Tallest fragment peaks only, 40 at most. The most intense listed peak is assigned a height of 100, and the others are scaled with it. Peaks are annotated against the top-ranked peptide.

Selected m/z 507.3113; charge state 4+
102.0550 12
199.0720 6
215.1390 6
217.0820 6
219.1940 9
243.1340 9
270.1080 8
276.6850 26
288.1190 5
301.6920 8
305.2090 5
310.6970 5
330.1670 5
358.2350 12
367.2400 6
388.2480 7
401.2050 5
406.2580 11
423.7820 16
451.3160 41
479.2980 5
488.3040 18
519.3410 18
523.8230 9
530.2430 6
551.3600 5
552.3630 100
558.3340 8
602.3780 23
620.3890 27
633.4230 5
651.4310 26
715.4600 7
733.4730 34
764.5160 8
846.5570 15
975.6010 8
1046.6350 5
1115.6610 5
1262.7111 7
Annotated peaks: imm E 102.0550 | int. SE-H2O 199.0720 | int. LT 215.1390 | int. SE 217.0820 | int. LE 243.1340 | int. EAS-H2O 270.1080 | y2++ 276.6850 | int. EAS 288.1190 | intact tag 305.2090 | int. SEL 330.1670 | b1 406.2580 | y1 451.3160 | b2 519.3410 | y2 552.3630 | b3-H2O 602.3780 | b3 620.3890 | y3-H2O 633.4230 | y3 651.4310 | b4-H2O 715.4600 | b4 733.4730 | y4 764.5160 | b5 846.5570 | b6 975.6010 | b7 1046.6350 | b8-H2O 1115.6610 | b9 1262.7111
Top candidate: (+304.21)-TLTLLEASELVTK(+304.21)
Confidence: 99%
Mods: an iTRAQ 8-plex tag on the N-terminus and an iTRAQ 8-plex tag on K13; Chemical formula: C77[13C]14H160N20[15N]2O28; Backbone bonds with an ion: 11 of 12; Source protein: Large ribosomal subunit protein bL12c (rpl12, A0T0C0); Species: Phaeodactylum tricornutum; Measured neutral mass: 2025.216 Da

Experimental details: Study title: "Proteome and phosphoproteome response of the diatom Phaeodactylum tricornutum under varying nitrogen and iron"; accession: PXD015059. The material is from Phaeodactylum tricornutum. The sample: material: cells. The proteins underwent trypsin digestion. Acquisition was done on LTQ Orbitrap Velos.